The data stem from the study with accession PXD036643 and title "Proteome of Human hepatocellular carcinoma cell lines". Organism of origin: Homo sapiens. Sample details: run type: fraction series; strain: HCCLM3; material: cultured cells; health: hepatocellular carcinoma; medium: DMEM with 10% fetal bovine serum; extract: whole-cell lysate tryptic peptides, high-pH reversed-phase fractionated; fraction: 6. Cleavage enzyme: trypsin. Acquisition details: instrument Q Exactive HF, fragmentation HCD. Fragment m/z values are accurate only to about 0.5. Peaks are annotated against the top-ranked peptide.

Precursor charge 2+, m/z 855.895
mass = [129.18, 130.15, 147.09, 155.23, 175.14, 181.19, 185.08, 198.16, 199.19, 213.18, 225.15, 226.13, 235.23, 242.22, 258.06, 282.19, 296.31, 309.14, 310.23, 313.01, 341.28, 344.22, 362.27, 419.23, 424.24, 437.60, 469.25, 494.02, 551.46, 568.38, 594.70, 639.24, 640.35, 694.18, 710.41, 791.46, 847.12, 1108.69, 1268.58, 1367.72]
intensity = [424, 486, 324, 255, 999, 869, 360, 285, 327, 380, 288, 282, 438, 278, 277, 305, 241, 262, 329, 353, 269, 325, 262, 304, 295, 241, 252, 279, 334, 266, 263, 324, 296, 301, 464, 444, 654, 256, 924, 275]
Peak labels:
175.14  y1
225.15  b2-H2O
344.22  b3
424.24  y7 2+
639.24  y5
710.41  y6
847.12  p-H2O 2+
1108.69  y9
1268.58  y10
1367.72  y11
Peptide candidates:
1. QNTVC[Carbamidomethyl]TC[Carbamidomethyl]HAGFFLR [very high]
Mods: carbamidomethylation on C5 and carbamidomethylation on C7
Chemical formula: C73H111N23O21S2
Neutral mass: 1709.775 Da
Order not fixed by the main ion series: Q1-T3, T6-C7, G10-L13